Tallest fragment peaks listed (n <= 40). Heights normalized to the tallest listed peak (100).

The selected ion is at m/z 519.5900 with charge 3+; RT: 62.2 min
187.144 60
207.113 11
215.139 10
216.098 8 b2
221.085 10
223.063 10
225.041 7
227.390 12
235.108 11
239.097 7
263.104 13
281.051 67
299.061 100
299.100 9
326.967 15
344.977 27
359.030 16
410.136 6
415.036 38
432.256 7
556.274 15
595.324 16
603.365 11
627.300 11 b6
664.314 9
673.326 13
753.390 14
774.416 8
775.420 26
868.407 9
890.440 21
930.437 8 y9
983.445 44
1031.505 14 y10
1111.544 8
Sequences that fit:
1. NTPNVTGFVGSHGNR: low
Observed mass: 1555.748 Da

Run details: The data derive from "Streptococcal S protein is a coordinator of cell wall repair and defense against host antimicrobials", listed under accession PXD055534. The sample originates from Streptococcus pneumoniae D39. Cells grown in C+Y to OD600 0.2, detergent lysis and sonication, GFP-Trap pull-down; on-bead miST digestion (deoxycholate, chloroacetamide, Trypsin/LysC), SCX desalting; LC-MS/MS on Orbitrap Exploris 480. Sample conditions: strain: D39; material: cell lysate; medium: C+Y medium; time: exponential phase (OD600 0.2); extract: GFP-Trap pull-down. Enzymatic digestion was performed using trypsin. The peptides were measured on Orbitrap Exploris 480.